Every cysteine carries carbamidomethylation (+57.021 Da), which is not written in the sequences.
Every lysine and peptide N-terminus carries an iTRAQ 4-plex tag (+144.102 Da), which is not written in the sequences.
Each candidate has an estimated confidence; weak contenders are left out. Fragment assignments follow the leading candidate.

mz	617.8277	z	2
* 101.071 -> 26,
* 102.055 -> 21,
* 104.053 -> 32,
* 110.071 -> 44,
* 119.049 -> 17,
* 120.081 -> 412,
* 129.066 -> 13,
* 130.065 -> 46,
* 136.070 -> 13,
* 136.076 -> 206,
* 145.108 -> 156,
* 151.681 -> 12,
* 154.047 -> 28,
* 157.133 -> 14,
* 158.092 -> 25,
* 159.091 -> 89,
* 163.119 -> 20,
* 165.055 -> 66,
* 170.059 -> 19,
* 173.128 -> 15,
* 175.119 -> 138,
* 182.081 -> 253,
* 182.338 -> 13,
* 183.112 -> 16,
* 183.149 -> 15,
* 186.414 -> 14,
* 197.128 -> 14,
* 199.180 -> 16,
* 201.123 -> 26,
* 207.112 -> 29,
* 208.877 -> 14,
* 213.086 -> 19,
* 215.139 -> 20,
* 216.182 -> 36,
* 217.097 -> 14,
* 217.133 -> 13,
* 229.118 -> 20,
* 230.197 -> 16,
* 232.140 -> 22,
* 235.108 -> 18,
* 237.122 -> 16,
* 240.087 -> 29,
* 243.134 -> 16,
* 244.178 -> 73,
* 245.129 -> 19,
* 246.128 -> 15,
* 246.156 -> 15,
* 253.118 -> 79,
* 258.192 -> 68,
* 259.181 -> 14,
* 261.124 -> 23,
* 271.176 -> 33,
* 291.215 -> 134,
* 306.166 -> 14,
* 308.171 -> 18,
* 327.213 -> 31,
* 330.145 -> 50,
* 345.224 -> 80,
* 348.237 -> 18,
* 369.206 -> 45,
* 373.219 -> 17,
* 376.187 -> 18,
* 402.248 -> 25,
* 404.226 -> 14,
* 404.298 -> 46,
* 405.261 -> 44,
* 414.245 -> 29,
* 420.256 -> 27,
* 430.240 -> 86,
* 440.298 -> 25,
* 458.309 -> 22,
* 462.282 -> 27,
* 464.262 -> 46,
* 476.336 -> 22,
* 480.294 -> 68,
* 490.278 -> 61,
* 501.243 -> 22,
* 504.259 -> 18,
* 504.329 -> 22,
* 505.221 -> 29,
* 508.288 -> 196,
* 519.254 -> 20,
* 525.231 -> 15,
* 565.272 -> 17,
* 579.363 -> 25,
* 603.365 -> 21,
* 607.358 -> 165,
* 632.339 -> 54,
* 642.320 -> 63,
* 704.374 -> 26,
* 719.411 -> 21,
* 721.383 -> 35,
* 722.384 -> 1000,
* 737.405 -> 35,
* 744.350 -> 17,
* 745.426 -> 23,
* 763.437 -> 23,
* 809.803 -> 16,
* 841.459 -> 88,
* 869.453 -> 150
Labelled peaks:
182.081,y1 +Y
253.118,y2 +A
244.178,b1 +V
345.224,b2 +T
508.288,b3 +Y
607.358,b4 +V
722.384,b5 +D
869.453,b6 +F
235.108,y2-H2O
327.213,b2-H2O
490.278,b3-H2O
704.374,b5-H2O
216.182,a1
480.294,a3
579.363,a4
841.459,a6
376.187,internal DFL
525.231,internal YVDF
120.081,imm. F
136.076,imm. Y
145.108,tag ion
Proposed sequence: VTYVDFLAY
Reliability: 99%
Molecular formula: C58[13C]3H87N10[15N]O16; Explained intensity: 58%; Backbone bonds with an ion: 8 of 8; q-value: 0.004; Specificity: one end was not made by the enzyme; Order not shown by the fragments: none

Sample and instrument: Taxonomy: Mus musculus. The sample: material: sperm; itraq mix: Cmtm4 knockout and wild type. For digestion, trypsin was used. Data acquired on Q Exactive.